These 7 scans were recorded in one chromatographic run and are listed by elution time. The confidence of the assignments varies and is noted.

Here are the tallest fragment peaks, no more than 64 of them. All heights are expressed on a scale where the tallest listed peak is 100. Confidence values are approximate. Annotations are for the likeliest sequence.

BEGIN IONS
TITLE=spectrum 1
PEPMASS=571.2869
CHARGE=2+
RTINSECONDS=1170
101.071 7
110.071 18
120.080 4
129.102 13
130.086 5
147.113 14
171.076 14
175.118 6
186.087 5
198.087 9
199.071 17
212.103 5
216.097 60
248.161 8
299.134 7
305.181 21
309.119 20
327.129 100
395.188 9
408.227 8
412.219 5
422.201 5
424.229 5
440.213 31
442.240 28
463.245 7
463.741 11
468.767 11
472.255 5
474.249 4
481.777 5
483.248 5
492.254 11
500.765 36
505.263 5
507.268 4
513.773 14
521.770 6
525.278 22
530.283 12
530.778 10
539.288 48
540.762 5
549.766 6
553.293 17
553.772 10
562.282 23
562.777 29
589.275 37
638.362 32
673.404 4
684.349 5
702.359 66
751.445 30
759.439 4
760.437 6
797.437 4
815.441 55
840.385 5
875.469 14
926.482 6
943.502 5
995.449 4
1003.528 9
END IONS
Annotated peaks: {"147.113": "y1", "248.161": "y2", "305.181": "y3", "442.240": "y4", "589.275": "y5", "702.359": "y6", "815.441": "y7", "408.227": "y7++", "943.502": "y8", "472.255": "y8++", "500.765": "y9++", "199.071": "b2", "327.129": "b3", "440.213": "b4", "553.293": "b5", "129.102": "y1-H2O", "130.086": "y1-NH3", "424.229": "y4-H2O", "525.278": "y5-CH4SO", "638.362": "y6-CH4SO", "684.349": "y6-H2O", "751.445": "y7-CH4SO", "797.437": "y7-H2O", "926.482": "y8-NH3", "463.245": "y8-H2O++", "463.741": "y8-NH3++", "468.767": "y9-CH4SO++", "492.254": "y9-NH3++", "309.119": "b3-H2O", "422.201": "b4-H2O", "171.076": "a2", "299.134": "a3", "412.219": "a4", "539.288": "p-CH4SO++", "562.282": "p-H2O++", "562.777": "p-NH3++", "186.087": "internal GQ", "101.071": "Q immonium", "110.071": "H immonium"}
Top candidate: [+26.0157]-DGQLLM[+15.9949]HGTK
Confidence: fairly high, 85%
Alternatives: none found

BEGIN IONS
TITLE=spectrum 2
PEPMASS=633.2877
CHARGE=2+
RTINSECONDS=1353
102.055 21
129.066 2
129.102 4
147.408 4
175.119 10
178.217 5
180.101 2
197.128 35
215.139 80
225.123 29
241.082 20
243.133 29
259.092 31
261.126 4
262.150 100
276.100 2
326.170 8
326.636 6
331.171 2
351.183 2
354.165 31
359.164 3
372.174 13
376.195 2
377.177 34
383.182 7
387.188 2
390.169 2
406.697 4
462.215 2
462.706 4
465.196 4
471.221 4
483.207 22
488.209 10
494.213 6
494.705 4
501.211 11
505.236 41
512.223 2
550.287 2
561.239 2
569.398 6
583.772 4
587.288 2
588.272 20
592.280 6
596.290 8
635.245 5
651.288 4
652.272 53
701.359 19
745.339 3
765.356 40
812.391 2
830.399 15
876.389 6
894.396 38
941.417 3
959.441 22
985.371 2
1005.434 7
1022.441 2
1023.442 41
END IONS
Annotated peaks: {"175.119": "y1", "262.150": "y2", "377.177": "y3", "505.236": "y4", "652.272": "y5", "326.636": "y5++", "765.356": "y6", "383.182": "y6++", "894.396": "y7", "1023.442": "y8", "512.223": "y8++", "243.133": "b2", "372.174": "b3", "359.164": "y3-H2O", "488.209": "y4-NH3", "588.272": "y5-CH4SO", "635.245": "y5-NH3", "701.359": "y6-CH4SO", "351.183": "y6-CH4SO++", "830.399": "y7-CH4SO", "876.389": "y7-H2O", "959.441": "y8-CH4SO", "1005.434": "y8-H2O", "225.123": "b2-H2O", "354.165": "b3-H2O", "483.207": "b4-H2O", "596.290": "b5-H2O", "102.055": "a1", "215.139": "a2", "241.082": "internal EE-H2O", "259.092": "internal EE", "261.126": "internal LM[+15.9949]", "276.100": "internal M[+15.9949]Q", "390.169": "internal ELM[+15.9949]"}
Top candidate: ELEELM[+15.9949]QN[+0.9840]SR
Confidence: fairly high, 95%
Alternatives: none found

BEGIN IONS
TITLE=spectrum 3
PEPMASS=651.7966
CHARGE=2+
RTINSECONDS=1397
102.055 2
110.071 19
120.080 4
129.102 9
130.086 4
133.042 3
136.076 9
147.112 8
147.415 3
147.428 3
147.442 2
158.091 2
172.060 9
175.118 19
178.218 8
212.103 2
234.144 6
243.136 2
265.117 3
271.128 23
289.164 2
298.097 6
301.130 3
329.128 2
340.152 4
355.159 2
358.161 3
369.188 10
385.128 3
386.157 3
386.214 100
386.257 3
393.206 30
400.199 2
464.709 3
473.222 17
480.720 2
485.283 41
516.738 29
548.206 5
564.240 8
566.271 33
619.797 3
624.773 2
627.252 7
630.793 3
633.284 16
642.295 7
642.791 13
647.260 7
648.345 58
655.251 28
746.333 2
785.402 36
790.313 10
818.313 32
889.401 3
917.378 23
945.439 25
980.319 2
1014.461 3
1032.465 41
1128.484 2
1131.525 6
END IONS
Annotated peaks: {"175.118": "y1", "289.164": "y2", "386.214": "y3", "485.283": "y4", "648.345": "y5", "785.402": "y6", "393.206": "y6++", "945.439": "y7", "473.222": "y7++", "1032.465": "y8", "516.738": "y8++", "1131.525": "y9", "566.271": "y9++", "172.060": "b1", "271.128": "b2", "358.161": "b3", "655.251": "b5", "818.313": "b6", "917.378": "b7", "1128.484": "b9", "158.091": "y1-NH3", "369.188": "y3-NH3", "464.709": "y7-NH3++", "340.152": "b3-H2O", "243.136": "a2", "627.252": "a5", "790.313": "a6", "642.791": "p-H2O++", "212.103": "internal PN", "298.097": "internal C[+57.0215]H", "301.130": "internal HY", "385.128": "internal SC[+57.0215]H", "400.199": "internal HYV", "102.055": "E immonium", "110.071": "H immonium", "133.042": "C(cam) immonium", "136.076": "Y immonium"}
Top candidate: [+42.0106]-EVSC[+57.0215]HYVPNR
Confidence: fairly high, 90%
Alternatives: none found

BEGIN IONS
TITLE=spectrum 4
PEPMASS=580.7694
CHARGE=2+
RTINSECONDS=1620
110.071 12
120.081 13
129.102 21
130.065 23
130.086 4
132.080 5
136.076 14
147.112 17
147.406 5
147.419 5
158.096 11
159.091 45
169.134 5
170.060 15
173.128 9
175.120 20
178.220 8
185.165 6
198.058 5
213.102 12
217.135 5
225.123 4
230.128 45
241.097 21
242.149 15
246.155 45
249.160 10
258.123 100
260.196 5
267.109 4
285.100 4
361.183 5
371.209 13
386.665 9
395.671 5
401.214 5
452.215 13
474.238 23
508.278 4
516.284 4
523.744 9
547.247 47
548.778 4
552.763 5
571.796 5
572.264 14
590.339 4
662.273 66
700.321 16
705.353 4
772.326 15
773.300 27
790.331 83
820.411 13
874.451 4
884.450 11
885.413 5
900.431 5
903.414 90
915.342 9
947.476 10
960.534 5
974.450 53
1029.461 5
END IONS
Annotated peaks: {"175.120": "y1", "246.155": "y2", "361.183": "y3", "547.247": "y5", "662.273": "y6", "790.331": "y7", "395.671": "y7++", "903.414": "y8", "452.215": "y8++", "974.450": "y9", "258.123": "b2", "371.209": "b3", "772.326": "y7-H2O", "773.300": "y7-NH3", "386.665": "y7-H2O++", "885.413": "y8-H2O", "230.128": "a2", "572.264": "p-NH3++", "242.149": "internal IQ", "159.091": "W immonium"}
Top candidate: WAIQN[+0.9840]GEDAR
Confidence: high, 99%
Alternatives: none found

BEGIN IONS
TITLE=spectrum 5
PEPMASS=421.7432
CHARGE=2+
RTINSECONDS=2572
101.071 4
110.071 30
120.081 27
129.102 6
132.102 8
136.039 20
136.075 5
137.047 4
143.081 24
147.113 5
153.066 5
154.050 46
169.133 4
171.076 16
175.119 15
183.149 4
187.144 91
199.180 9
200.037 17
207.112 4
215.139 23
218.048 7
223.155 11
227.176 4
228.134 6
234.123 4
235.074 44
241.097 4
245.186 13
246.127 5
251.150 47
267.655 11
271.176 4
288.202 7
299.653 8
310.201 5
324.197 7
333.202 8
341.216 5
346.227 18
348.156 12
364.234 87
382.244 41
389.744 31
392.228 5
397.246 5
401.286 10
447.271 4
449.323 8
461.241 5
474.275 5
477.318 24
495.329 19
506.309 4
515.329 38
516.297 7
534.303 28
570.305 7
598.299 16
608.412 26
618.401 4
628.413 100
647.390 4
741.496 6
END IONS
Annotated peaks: {"132.102": "y1", "245.186": "y2", "382.244": "y3", "495.329": "y4", "608.412": "y5", "235.074": "b2", "348.156": "b3", "461.241": "b4", "598.299": "b5", "299.653": "b5++", "227.176": "y2-H2O", "364.234": "y3-H2O", "477.318": "y4-H2O", "171.076": "b2-CH4SO", "397.246": "b4-CH4SO", "534.303": "b5-CH4SO", "647.390": "b6-CH4SO", "570.305": "a5", "389.744": "p-CH4SO++", "110.071": "H immonium"}
Top candidate: SM[+15.9949]ILHLL
Confidence: high, 98%
Alternatives: none found

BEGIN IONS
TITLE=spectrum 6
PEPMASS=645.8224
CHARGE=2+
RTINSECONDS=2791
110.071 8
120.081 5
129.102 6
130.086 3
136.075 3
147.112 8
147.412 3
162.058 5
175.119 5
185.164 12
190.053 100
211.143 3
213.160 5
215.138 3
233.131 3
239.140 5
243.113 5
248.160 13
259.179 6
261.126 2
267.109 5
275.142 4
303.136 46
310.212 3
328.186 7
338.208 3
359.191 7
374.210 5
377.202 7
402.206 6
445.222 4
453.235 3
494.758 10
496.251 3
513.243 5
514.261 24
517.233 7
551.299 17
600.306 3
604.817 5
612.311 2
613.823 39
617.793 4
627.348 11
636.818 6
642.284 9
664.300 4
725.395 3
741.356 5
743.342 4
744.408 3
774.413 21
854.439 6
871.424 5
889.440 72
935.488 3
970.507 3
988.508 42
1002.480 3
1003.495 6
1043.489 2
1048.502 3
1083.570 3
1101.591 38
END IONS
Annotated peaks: {"147.112": "y1", "248.160": "y2", "377.202": "y3", "514.261": "y4", "627.348": "y5", "774.413": "y6", "889.440": "y7", "445.222": "y7++", "988.508": "y8", "494.758": "y8++", "1101.591": "y9", "551.299": "y9++", "190.053": "b1", "303.136": "b2", "402.206": "b3", "517.233": "b4", "664.300": "b5", "1043.489": "b8", "129.102": "y1-H2O", "130.086": "y1-NH3", "359.191": "y3-H2O", "496.251": "y4-H2O", "871.424": "y7-H2O", "239.140": "b2-CH4SO", "338.208": "b3-CH4SO", "453.235": "b4-CH4SO", "600.306": "b5-CH4SO", "513.243": "b8-H2O++", "162.058": "a1", "275.142": "a2", "374.210": "a3", "613.823": "p-CH4SO++", "636.818": "p-H2O++", "185.164": "internal LV-CO", "213.160": "internal LV", "267.109": "internal HE", "328.186": "internal LVD", "110.071": "H immonium", "120.081": "F immonium"}
Top candidate: [+42.0106]-M[+15.9949]LVDFLHETK
Confidence: fairly high, 90%
Alternatives: none found

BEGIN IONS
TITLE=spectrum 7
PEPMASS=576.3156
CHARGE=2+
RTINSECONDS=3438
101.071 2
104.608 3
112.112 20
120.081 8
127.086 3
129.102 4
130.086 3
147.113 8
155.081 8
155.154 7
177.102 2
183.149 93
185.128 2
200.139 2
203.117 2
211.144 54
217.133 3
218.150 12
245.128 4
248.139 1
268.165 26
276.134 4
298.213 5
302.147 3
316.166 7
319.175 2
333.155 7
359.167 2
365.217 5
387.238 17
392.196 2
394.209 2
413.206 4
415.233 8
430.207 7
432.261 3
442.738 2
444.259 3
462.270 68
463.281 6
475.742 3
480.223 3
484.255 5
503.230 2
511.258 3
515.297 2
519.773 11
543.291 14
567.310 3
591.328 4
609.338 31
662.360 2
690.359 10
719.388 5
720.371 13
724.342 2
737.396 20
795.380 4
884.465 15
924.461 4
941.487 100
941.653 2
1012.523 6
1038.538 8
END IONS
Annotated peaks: {"147.113": "y1", "218.150": "y2", "365.217": "y3", "462.270": "y4", "609.338": "y5", "737.396": "y6", "884.465": "y7", "442.738": "y7++", "941.487": "y8", "1012.523": "y9", "211.144": "b2", "268.165": "b3", "415.233": "b4", "543.291": "b5", "690.359": "b6", "129.102": "y1-H2O", "130.086": "y1-NH3", "200.139": "y2-H2O", "444.259": "y4-H2O", "720.371": "y6-NH3", "924.461": "y8-NH3", "112.112": "a1", "183.149": "a2", "387.238": "a4", "515.297": "a5", "662.360": "a6", "567.310": "p-H2O++", "217.133": "internal FP-CO", "245.128": "internal FP", "248.139": "internal FQ-CO", "276.134": "internal FQ", "316.166": "internal PFA", "333.155": "internal GFQ", "392.196": "internal FPF", "480.223": "internal GFQF", "101.071": "Q immonium", "120.081": "F immonium", "463.281": "y4 isotope"}
Top candidate: [+26.0157]-LAGFQFPFAK
Confidence: medium, 80%
Alternatives: none found

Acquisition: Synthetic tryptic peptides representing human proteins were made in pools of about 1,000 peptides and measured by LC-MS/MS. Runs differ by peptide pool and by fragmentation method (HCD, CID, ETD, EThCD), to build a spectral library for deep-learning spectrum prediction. Experimental condition: run type: standard; material: synthetic tryptic peptide pool. Fragment spectra were generated by HCD and measured on Orbitrap Fusion ETD. No biological sample was used; the peptides were synthesised.